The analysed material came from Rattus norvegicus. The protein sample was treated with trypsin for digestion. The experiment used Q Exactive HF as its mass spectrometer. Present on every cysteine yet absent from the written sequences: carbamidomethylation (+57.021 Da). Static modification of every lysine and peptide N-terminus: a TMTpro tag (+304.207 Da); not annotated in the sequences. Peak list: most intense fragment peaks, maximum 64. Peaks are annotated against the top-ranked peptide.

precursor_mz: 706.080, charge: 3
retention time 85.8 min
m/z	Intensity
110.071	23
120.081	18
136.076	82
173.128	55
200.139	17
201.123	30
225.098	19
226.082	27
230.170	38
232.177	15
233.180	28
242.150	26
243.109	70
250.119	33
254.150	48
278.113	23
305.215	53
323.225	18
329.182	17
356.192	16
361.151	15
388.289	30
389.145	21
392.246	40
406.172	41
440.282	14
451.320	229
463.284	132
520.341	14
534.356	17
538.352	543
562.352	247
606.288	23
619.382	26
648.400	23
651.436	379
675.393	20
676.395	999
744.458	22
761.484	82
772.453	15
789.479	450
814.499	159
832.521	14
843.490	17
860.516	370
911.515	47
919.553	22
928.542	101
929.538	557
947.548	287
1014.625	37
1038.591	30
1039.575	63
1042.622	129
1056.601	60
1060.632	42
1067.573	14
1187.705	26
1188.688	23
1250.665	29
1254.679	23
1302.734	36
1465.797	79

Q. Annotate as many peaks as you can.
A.
ion	m/z
imm(Y)	136.076
internal-SI-28	173.128
internal-SI	201.123
internal-IQ	242.150
internal-QN	243.109
internal-NY-28	250.119
internal-NY	278.113
whole tag	305.215
internal-SIQ	329.182
internal-IQN	356.192
b1	392.246
internal-QNY	406.172
y1	451.320
b2	463.284
y2-18	520.341
a3	534.356
y2	538.352
b3	562.352
a4	648.400
y3	651.436
b4	676.395
a5	761.484
b5-17	772.453
b5	789.479
y4	814.499
a6	832.521
b6-17	843.490
b6	860.516
y5-17	911.515
a7	919.553
y5	928.542
b7-18	929.538
b7	947.548
y6-18	1038.591
y6-17	1039.575
b8-18	1042.622
y6	1056.601
b8	1060.632
b9	1188.688
b10	1302.734
b11	1465.797

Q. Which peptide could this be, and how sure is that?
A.
* SAVNIASIQNYLSK [99%]

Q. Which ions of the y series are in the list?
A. y1, y2, y3, y4, y5 and y6.